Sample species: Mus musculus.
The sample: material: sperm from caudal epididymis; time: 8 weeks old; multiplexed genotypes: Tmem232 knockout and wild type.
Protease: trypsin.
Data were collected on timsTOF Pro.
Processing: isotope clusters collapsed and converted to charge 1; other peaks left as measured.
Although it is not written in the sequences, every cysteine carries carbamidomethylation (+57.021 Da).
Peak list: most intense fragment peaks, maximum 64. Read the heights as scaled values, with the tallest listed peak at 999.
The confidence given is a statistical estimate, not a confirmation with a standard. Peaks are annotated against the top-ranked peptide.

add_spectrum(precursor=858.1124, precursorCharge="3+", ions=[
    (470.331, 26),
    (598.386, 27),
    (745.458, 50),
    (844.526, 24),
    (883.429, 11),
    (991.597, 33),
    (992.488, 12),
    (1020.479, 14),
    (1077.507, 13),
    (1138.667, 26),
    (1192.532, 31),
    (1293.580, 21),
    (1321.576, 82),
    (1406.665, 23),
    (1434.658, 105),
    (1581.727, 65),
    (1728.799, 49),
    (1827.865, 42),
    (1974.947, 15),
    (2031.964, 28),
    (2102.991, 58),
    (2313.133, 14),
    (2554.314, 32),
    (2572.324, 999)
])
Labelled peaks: 470.331 y4, 598.386 y6 +GA, 745.458 y7 +F, 844.526 y8 +V, 991.597 y9 +F, 1138.667 y10 +F, 883.429 b8, 1020.479 b9 +H, 1077.507 b10 +G, 1192.532 b11 +D, 1321.576 b12 +E, 1434.658 b13 +I, 1581.727 b14 +F, 1728.799 b15 +F, 1827.865 b16 +V, 1974.947 b17 +F, 2031.964 b18 +G, 2102.991 b19 +A, 2313.133 b21 +PL, 992.488 a9, 1293.580 a12, 1406.665 a13, 2572.324 prec
Proposed sequence: RPQTVEGDHGDEIFFVFGAPLLK, probability 99%
Molecular formula: C119H178N30O34; Calculated mass: 2571.3122 Da; Error: +1.2 ppm; Share of listed intensity explained: 98%; Source protein: Carboxylesterase 1C (Ces1c, P23953); Neutral mass: 2571.315 Da; Residues the ladder does not order: R1-D8, P20-L21, L22-K23